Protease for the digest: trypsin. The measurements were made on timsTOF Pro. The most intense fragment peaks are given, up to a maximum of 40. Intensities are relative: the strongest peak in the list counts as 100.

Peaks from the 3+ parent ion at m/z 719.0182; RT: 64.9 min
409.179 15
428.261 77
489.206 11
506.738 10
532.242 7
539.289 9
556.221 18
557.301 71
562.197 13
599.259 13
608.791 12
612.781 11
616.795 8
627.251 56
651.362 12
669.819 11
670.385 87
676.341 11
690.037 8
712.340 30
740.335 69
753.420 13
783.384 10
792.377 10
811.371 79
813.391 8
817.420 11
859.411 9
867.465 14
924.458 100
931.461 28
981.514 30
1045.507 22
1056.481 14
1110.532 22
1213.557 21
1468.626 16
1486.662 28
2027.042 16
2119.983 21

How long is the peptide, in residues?
Its length is 19 residues.

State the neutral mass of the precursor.
(m/z − 1.00728) × 3 = 2154.033 Da.

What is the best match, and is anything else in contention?
AHAEM(ox)AIALWNNM(ox)LEPVGR
Assignment confidence: 0.99

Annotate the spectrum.
409.179	b4
428.261	y4
539.289	y5-H2O
556.221	b5
557.301	y5
599.259	a6
627.251	b6
669.819	b12²⁺
670.385	y6
676.341	b7-CH4SO
712.340	a7
740.335	b7
753.420	y7-CH4SO
811.371	b8
817.420	y7
867.465	y8-CH4SO
924.458	b9
931.461	y8
1045.507	y9
1110.532	b10
1468.626	b13-NH3

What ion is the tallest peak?
The ion observed at m/z 924.458 is b9. It represents the first 9 residues (AHAEMAIAL), charge 1+.

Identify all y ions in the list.
y4, y5, y6, y7, y8 and y9.

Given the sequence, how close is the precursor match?
Taking 719.0190 as the calculated m/z, the error equals -1.0 ppm.